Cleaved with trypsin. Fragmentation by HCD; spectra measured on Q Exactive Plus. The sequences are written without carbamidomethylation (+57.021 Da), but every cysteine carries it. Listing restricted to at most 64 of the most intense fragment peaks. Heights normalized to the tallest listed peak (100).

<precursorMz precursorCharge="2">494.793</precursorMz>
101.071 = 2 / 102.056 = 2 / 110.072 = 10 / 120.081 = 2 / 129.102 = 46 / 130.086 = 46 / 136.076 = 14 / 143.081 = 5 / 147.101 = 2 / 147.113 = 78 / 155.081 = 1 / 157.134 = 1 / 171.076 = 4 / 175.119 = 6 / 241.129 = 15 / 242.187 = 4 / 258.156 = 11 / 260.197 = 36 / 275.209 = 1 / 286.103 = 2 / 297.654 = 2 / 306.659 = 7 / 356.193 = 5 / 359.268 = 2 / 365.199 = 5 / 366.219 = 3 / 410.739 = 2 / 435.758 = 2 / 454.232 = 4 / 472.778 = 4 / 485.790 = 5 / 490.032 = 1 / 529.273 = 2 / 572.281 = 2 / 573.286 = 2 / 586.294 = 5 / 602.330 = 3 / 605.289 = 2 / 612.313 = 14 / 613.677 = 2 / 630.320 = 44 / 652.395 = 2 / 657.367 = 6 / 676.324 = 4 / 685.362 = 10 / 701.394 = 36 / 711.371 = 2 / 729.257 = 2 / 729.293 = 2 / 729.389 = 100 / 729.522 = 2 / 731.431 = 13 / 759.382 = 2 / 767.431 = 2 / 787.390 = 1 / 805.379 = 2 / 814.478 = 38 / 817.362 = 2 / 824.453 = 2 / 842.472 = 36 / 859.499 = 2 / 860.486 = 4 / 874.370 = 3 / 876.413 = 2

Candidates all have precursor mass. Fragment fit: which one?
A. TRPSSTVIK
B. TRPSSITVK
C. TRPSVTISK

TRPSSTVIK, listed as A. How many b and y ions match? 11 for A, 6 for B and 5 for C.

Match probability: 99%
Peaks accounted for: 147.113 is y1, 260.197 is y2, 359.268 is y3, 731.431 is y7, 366.219 is y7++, 258.156 is b2, 529.273 is b5, 630.320 is b6, 729.389 is b7, 365.199 is b7++, 842.472 is b8, 129.102 is y1-H2O, 130.086 is y1-NH3, 242.187 is y2-H2O, 435.758 is y8-NH3++, 241.129 is b2-NH3, 612.313 is b6-H2O, 306.659 is b6-H2O++, 356.193 is b7-H2O++, 602.330 is a6, 701.394 is a7, 814.478 is a8, 485.790 is precursor-H2O++